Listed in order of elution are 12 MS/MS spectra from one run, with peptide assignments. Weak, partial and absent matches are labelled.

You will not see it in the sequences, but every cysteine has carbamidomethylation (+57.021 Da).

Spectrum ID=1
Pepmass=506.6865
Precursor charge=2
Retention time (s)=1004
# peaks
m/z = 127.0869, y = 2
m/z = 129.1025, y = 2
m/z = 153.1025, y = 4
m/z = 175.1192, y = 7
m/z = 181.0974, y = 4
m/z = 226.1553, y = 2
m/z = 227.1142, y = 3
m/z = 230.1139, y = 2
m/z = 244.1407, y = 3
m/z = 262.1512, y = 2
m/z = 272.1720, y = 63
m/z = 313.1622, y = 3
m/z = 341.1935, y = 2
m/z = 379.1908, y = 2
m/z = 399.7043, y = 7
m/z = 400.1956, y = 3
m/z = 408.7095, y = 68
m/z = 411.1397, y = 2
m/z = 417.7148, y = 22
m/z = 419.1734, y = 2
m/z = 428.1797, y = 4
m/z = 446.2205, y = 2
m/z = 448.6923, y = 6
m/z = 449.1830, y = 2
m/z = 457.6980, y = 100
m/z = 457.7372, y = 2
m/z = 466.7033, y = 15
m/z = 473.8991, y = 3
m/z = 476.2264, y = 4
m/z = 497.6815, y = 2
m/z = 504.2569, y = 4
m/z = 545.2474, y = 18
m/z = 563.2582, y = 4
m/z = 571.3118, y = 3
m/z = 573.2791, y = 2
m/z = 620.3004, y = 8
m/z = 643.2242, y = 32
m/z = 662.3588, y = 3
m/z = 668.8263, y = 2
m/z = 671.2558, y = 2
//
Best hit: SRS(+79.97)YS(+79.97)PR (0.99)
Modifications: phosphorylation on S3 and phosphorylation on S5; Mass error: +0.8 ppm; Bond coverage: 4 of 6
Identified fragments: y1 at 175.1192; b2-NH3 at 227.1142; b2 at 244.1407; y2 at 272.1720; b3-H3PO4 at 313.1622; y3-H3PO4 at 341.1935; b3 at 411.1397; p-H3PO4^2+ at 457.6980; b4-H3PO4 at 476.2264; p-H2O^2+ at 497.6815; y4-H3PO4 at 504.2569; b5-H3PO4 at 643.2242; y5-H3PO4 at 671.2558

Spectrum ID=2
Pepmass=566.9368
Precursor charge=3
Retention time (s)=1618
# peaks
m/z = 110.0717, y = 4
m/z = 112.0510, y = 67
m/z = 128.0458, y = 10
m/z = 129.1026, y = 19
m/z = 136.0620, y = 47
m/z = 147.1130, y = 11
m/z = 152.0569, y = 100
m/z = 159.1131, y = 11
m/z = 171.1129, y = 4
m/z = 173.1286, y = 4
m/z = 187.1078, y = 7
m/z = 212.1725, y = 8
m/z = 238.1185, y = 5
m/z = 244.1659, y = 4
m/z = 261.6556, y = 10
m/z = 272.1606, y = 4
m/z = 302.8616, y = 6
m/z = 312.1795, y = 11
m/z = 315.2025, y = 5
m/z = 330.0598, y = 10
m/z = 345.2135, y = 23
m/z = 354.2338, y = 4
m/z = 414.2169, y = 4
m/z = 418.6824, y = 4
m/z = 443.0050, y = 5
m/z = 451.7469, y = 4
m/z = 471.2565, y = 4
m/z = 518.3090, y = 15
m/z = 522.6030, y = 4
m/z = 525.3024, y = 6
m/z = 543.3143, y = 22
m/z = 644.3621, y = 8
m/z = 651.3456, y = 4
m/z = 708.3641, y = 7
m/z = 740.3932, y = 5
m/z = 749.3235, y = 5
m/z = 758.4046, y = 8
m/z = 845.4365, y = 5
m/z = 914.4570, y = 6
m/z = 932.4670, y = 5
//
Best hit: KSVSS(+79.97)PTSSNTPTPTK (0.70); alternatively KSVS(+79.97)SPTSSNTPTPTK (0.25)
From protein: Cytospin-B (SPECC1, Q5M775)
Identified fragments (top candidate): y1-H2O at 129.1026; y1 at 147.1130; y5^2+ at 272.1606; b3 at 315.2025; y3 at 345.2135; y8-H2O^2+ at 414.2169; b8-H2O^2+ at 418.6824; b5-H3PO4 at 471.2565; y5-H2O at 525.3024; y5 at 543.3143; y6 at 644.3621; y7-H2O at 740.3932; b7-H2O at 749.3235; y7 at 758.4046; y8 at 845.4365; y9-H2O at 914.4570; y9 at 932.4670

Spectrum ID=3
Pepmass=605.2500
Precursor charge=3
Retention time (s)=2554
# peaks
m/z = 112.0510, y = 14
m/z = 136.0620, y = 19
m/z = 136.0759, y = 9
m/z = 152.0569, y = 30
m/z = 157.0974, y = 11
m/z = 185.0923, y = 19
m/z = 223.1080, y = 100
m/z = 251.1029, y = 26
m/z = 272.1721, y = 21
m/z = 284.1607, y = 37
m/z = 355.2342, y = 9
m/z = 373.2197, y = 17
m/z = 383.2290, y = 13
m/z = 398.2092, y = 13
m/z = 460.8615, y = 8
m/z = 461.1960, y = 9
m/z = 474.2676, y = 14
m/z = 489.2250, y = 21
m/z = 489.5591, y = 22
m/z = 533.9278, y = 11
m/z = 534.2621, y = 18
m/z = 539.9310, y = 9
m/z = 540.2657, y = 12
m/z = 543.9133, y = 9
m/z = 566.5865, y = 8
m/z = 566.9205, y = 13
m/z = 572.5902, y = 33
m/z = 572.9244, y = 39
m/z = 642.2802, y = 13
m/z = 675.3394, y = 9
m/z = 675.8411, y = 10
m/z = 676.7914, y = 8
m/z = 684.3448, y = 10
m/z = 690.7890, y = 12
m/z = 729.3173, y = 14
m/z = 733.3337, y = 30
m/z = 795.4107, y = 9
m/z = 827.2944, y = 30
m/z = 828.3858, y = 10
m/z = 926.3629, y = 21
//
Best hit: SYIS(+79.97)PHSS(+79.97)PSHTPTR (0.65); alternatively SYIS(+79.97)PHS(+79.97)SPSHTPTR (0.25)
From protein: Autophagy-related protein 2 homolog B (ATG2B, Q96BY7)
Identified fragments (top candidate): imm(Y) at 136.0759; a2 at 223.1080; b2 at 251.1029; y3 at 373.2197; y7^2+ at 398.2092; y4 at 474.2676; p-H3PO4^3+ at 572.5902; p-H3PO4^3+ isotope at 572.9244; y11^2+ at 642.2802; y12-H3PO4^2+ at 676.7914; y13-H3PO4^2+ at 733.3337; y7 at 795.4107

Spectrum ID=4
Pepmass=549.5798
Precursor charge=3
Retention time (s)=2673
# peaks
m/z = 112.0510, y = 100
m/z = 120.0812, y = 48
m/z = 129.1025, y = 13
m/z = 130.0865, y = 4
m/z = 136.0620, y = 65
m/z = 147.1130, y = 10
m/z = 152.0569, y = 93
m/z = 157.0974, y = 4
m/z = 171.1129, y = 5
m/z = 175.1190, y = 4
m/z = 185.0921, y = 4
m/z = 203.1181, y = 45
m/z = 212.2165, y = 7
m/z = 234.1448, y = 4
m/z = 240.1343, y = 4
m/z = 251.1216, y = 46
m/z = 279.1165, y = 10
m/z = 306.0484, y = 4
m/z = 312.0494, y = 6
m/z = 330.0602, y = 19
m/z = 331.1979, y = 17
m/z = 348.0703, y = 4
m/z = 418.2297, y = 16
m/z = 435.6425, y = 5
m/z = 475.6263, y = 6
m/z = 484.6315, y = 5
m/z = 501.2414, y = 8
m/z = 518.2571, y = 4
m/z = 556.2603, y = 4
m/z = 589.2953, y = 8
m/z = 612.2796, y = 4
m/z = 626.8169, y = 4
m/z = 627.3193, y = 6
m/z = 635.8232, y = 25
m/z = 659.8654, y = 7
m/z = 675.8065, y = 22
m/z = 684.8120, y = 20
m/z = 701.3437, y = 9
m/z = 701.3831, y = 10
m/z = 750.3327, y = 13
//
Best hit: FMEQSRS(+79.97)PSVSPSK (0.80); alternatively FMEQS(+79.97)RSPSVSPSK (0.15)
From protein: Syndetin (VPS50, Q96JG6)
Identified fragments (top candidate): imm(F) at 120.0812; y1-H2O at 129.1025; y1-NH3 at 130.0865; y1 at 147.1130; y3-H2O^2+ at 157.0974; y2 at 234.1448; a2 at 251.1216; b2 at 279.1165; y3 at 331.1979; y4 at 418.2297; int EQSR at 501.2414; y10^2+ at 556.2603; y12-H3PO4^2+ at 635.8232; y12-H2O^2+ at 675.8065; y12^2+ at 684.8120; y13-H3PO4^2+ at 701.3437; y7 at 701.3831; y13^2+ at 750.3327

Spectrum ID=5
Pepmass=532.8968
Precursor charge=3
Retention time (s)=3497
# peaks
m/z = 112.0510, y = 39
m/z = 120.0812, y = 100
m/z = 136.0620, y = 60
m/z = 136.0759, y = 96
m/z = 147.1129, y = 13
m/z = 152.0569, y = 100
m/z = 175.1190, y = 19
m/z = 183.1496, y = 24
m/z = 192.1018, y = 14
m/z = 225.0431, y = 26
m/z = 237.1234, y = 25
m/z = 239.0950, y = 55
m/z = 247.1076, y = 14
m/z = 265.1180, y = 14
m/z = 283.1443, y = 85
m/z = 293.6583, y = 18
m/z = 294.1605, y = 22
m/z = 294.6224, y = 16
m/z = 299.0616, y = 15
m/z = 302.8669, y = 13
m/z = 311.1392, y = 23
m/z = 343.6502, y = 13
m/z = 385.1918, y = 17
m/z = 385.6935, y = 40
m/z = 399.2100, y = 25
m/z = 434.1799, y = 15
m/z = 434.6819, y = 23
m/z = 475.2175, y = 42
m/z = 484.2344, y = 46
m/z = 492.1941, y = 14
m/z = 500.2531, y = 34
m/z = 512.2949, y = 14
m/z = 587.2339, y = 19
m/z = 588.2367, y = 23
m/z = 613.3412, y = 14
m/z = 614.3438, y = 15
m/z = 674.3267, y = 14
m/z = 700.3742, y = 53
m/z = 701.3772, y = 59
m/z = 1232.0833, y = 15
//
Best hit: FYYTAGSSS(+79.97)PTHAK (0.25); alternatively FYYTAGS(+79.97)SSPTHAK (0.10); alternatively FYY(+79.97)TAGSSSPTHAK (0.10); alternatively FYYTAGSS(+79.97)SPTHAK (0.05); alternatively something else (0.50)
Identified fragments (top candidate): imm(F) at 120.0812; imm(Y) at 136.0759; y1 at 147.1129; a2 at 283.1443; b2 at 311.1392

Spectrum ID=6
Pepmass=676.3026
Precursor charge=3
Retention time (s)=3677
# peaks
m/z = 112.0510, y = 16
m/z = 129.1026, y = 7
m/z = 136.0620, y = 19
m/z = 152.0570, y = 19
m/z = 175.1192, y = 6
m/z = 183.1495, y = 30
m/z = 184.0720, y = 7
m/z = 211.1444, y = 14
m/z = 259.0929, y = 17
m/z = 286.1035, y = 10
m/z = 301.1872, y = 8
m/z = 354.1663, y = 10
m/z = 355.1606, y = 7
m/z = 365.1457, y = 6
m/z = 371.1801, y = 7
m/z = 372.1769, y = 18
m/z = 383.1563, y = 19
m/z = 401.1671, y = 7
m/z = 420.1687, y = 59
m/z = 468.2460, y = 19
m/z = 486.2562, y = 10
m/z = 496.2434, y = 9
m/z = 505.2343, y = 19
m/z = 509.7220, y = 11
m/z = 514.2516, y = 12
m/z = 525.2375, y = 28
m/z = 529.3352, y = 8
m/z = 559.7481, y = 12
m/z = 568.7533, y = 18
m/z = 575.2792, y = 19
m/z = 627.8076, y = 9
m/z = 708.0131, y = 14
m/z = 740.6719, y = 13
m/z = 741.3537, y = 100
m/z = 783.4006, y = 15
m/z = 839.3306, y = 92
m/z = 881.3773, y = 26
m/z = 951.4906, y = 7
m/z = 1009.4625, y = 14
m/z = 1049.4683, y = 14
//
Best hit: KSHSS(+79.97)PSLNPDTS(+79.97)PITAK (0.25); alternatively KS(+79.97)HSSPSLNPDTS(+79.97)PITAK (0.10); alternatively KSHSSPS(+79.97)LNPDTS(+79.97)PITAK (0.10); alternatively KSHS(+79.97)SPSLNPDTS(+79.97)PITAK (0.05); alternatively something else (0.50)
Identified fragments (top candidate): y1-H2O at 129.1026; y3-H2O at 301.1872; y9^2+ at 505.2343; b9^2+ at 509.7220; y5 at 529.3352; y9 at 1009.4625

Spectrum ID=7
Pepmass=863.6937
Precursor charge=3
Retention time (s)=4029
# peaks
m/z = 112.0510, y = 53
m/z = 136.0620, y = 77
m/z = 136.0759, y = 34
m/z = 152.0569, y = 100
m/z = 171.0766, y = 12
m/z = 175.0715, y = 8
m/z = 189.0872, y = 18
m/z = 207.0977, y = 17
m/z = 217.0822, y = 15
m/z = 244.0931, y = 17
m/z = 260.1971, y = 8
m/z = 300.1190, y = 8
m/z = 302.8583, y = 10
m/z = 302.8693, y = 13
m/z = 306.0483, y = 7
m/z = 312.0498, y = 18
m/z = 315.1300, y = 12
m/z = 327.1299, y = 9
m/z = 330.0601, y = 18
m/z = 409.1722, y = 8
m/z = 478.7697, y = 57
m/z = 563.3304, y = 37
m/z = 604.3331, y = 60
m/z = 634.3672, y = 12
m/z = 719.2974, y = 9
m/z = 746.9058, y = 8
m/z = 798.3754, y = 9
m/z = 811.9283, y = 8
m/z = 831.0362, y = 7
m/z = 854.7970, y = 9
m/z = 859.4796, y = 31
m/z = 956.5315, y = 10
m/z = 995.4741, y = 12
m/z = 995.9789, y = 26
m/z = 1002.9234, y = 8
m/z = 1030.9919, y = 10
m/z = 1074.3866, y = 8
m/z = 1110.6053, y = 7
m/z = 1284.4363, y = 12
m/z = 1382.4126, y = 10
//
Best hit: SSSAAS(+79.97)S(+79.97)DDEREPPGPPGAAPPPPR (0.35); alternatively SSS(+79.97)AAS(+79.97)SDDEREPPGPPGAAPPPPR (0.25); alternatively SSS(+79.97)AASS(+79.97)DDEREPPGPPGAAPPPPR (0.20); alternatively something else (0.20)
Identified fragments (top candidate): b2 at 175.0715; b3-H2O at 244.0931; b4-H2O at 315.1300; y10^2+ at 478.7697; y5 at 563.3304; y13^2+ at 604.3331; y6 at 634.3672; y15^2+ at 746.9058; p-H3PO4^3+ at 831.0362; y9 at 859.4796; y10 at 956.5315; y12 at 1110.6053; b12-H3PO4 at 1284.4363; b12 at 1382.4126

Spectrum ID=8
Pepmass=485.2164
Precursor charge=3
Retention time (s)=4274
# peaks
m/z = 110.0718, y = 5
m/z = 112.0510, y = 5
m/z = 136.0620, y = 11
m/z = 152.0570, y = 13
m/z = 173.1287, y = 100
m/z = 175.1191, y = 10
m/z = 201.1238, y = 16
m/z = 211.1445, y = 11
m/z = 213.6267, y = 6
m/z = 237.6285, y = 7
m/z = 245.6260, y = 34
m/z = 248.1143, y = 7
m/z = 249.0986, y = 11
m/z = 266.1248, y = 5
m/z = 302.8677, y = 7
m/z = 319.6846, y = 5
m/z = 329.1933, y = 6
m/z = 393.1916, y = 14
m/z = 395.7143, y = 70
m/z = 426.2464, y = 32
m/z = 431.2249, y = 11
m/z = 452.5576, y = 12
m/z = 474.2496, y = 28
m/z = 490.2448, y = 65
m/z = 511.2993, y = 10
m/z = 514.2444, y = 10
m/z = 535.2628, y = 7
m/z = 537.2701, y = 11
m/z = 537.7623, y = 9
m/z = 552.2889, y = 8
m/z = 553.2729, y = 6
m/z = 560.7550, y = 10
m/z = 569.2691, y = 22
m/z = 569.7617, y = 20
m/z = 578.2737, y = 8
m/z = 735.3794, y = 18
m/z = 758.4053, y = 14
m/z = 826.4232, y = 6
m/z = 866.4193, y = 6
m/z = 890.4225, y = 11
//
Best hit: SIQHSIS(+79.97)MPAM(+15.99)R (0.99)
Modifications: phosphorylation on S7 and oxidation on M11; Mass error: +1.3 ppm; Bond coverage: 5 of 11
Identified fragments: imm(H) at 110.0718; a2 at 173.1287; y1 at 175.1191; b2 at 201.1238; y4-CH4SO^2+ at 213.6267; y4^2+ at 245.6260; int QH at 266.1248; y3-CH4SO at 329.1933; y3 at 393.1916; y4-CH4SO at 426.2464; p-H3PO4^3+ at 452.5576; y4 at 490.2448; y9-H3PO4^2+ at 514.2444; b5-H2O at 535.2628; b5 at 553.2729; y10-H3PO4^2+ at 578.2737; b7-H3PO4 at 735.3794; b8-H3PO4 at 866.4193; y8-H3PO4 at 890.4225

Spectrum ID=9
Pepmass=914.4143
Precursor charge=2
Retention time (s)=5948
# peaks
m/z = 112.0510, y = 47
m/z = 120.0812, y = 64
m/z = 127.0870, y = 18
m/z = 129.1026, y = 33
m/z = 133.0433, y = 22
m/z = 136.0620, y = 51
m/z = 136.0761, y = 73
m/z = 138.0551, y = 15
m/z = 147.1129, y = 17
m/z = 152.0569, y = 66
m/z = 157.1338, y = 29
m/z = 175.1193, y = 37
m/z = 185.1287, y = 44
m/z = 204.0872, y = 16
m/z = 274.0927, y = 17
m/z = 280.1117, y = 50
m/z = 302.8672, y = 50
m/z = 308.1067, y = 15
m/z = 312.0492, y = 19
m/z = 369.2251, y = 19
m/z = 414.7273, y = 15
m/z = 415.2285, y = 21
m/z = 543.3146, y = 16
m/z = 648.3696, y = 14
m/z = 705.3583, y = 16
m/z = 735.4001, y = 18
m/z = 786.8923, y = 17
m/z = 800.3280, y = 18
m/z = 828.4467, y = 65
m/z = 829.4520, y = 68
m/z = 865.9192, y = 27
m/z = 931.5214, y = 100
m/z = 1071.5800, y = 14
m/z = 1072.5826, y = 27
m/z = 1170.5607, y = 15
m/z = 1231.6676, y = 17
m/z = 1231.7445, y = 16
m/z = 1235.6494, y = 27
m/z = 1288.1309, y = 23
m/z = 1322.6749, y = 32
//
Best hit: SAYSSYS(+79.97)APVSSSLSVR (0.65); alternatively SAYSS(+79.97)YSAPVSSSLSVR (0.10); alternatively SAYS(+79.97)SYSAPVSSSLSVR (0.10); alternatively something else (0.15)
From protein: Neurofilament light polypeptide (NEFL, P07196)
Identified fragments (top candidate): imm(Y) at 136.0761; y1 at 175.1193; y5-H2O at 543.3146; y6 at 648.3696; y7 at 735.4001; y9 at 931.5214; y11-H3PO4 at 1071.5800

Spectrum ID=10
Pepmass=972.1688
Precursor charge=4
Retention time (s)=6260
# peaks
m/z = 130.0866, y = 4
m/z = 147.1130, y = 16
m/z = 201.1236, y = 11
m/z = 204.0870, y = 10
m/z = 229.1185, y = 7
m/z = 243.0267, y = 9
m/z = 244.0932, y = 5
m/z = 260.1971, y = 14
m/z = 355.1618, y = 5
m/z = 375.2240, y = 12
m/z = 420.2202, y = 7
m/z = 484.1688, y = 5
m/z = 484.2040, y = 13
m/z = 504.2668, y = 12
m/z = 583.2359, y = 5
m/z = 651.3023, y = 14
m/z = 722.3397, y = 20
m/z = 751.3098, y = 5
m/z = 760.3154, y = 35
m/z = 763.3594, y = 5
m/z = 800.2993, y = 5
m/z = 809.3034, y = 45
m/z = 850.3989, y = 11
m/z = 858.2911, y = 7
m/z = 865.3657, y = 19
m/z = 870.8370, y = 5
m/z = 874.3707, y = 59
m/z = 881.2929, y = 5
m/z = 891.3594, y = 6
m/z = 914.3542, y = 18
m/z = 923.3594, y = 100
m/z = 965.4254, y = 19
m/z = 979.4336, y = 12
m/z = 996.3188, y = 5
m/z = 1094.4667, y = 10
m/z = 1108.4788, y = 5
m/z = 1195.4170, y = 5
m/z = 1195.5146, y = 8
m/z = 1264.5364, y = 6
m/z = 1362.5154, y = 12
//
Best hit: SSS(+79.97)PAPEFLASSPPDNKSPDEATAADQESEDDLSASR (0.20); alternatively SSSPAPEFLASS(+79.97)PPDNKSPDEATAADQESEDDLSASR (0.15); alternatively SSSPAPEFLASSPPDNKS(+79.97)PDEATAADQESEDDLSASR (0.10); alternatively S(+79.97)SSPAPEFLASSPPDNKSPDEATAADQESEDDLSASR (0.05); alternatively something else (0.50)
Identified fragments (top candidate): b3-H3PO4 at 244.0932; y4 at 420.2202; y7 at 763.3594; y9 at 979.4336; y10 at 1108.4788

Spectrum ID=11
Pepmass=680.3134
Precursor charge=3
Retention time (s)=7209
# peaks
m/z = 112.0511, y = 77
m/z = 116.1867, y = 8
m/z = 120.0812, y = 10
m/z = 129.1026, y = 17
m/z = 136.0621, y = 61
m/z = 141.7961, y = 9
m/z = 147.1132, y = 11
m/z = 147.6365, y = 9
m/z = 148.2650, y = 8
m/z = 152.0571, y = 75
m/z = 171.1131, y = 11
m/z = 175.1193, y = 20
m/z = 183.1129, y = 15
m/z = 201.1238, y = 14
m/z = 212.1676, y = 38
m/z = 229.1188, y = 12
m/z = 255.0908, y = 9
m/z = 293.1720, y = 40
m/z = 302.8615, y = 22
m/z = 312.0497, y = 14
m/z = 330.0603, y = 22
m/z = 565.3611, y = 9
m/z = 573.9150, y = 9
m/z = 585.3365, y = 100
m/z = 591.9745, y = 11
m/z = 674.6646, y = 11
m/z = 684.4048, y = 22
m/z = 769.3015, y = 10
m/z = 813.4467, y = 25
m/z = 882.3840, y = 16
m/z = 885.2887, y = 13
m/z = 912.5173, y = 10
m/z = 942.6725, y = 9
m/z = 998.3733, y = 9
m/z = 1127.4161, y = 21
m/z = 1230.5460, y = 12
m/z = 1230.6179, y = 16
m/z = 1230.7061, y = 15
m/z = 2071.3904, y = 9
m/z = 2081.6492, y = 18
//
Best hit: AVDS(+79.97)SSEEIEVEVPVVDR (0.35); alternatively AVDSS(+79.97)SEEIEVEVPVVDR (0.30); alternatively AVDSSS(+79.97)EEIEVEVPVVDR (0.25)
From protein: Soluble lamin-associated protein of 75 kDa (FAM169A, Q9Y6X4)
Identified fragments (top candidate): b2 at 171.1131; y1 at 175.1193; y5^2+ at 293.1720; y5 at 585.3365; y6 at 684.4048; y7 at 813.4467; b8 at 885.2887; y8 at 912.5173; b9 at 998.3733; b10 at 1127.4161

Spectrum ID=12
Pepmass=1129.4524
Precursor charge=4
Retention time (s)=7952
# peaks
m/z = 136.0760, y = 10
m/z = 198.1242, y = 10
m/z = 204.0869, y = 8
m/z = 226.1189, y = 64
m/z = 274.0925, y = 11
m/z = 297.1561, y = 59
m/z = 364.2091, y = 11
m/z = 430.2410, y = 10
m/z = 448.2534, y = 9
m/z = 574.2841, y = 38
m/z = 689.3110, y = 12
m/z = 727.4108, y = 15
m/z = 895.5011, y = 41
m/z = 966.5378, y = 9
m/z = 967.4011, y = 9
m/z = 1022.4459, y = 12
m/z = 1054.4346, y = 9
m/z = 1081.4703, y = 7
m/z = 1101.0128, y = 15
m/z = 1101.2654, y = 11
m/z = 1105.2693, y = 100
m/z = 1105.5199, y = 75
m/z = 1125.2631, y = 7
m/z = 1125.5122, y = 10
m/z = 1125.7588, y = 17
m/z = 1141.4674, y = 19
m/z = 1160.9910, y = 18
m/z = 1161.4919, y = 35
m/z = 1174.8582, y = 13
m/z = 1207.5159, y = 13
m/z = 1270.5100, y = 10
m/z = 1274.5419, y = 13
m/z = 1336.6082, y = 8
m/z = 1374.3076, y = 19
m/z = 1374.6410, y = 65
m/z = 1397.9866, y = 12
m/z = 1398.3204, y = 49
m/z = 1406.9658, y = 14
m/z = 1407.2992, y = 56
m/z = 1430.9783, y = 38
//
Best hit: LDHVNIVHYNGCWDGFDYDPETSDDS(+79.97)LESSDYDPENSK (0.25); alternatively LDHVNIVHYNGCWDGFDYDPETS(+79.97)DDSLESSDYDPENSK (0.15); alternatively LDHVNIVHYNGCWDGFDYDPET(+79.97)SDDSLESSDYDPENSK (0.10); alternatively something else (0.50)
Identified fragments (top candidate): imm(Y) at 136.0760; y5 at 574.2841; y6 at 689.3110; y8 at 967.4011; y9 at 1054.4346; y10 at 1141.4674; b19^2+ at 1160.9910; b19^2+ isotope at 1161.4919; y11 at 1270.5100

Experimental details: Sample from Homo sapiens. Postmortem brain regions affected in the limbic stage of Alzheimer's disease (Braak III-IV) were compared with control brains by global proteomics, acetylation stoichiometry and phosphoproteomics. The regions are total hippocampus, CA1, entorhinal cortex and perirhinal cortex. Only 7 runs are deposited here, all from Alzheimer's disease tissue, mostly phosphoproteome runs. The sample: material: brain tissue, entorhinal cortex; clinical group: Alzheimer's disease (Braak stage III-IV); extract: Fe(III)-IMAC phosphopeptide enrichment. Cleavage enzyme: trypsin. The mass spectrometer used was Q Exactive HF, with HCD as the fragmentation method.